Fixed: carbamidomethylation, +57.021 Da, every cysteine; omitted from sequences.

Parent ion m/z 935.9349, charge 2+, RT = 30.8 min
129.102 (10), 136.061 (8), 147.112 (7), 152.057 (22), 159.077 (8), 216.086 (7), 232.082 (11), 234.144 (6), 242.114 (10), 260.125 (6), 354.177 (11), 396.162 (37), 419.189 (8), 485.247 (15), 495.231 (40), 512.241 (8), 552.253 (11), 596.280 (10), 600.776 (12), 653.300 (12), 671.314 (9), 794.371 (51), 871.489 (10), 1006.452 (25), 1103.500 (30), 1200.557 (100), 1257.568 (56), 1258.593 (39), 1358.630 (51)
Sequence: GGGGAGGVTGPPPDGMTEGTAK
Confidence: fairly high
Calculated monoisotopic mass: 1869.8527 Da
Precursor error: +1.4 ppm
Taxon: Phaeocystis antarctica
Measured neutral mass: 1869.855 Da
Residues whose order the peaks leave open: G1-V8, P13-D14, G15-A21
Peak labels:
147.112  y1
794.371  y8
1006.452  y10
1103.500  y11
552.253  y11++
1200.557  y12
600.776  y12++
1257.568  y13
1358.630  y14
671.314  b10
129.102  y1-H2O
396.162  b7-H2O
495.231  b8-H2O
596.280  b9-H2O
653.300  b10-H2O
159.077  int(TG)

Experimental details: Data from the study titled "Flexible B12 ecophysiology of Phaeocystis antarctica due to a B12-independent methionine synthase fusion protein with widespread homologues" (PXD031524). The sample derives from Phaeocystis antarctica. Protein cleavage by trypsin. Data were collected on Q Exactive.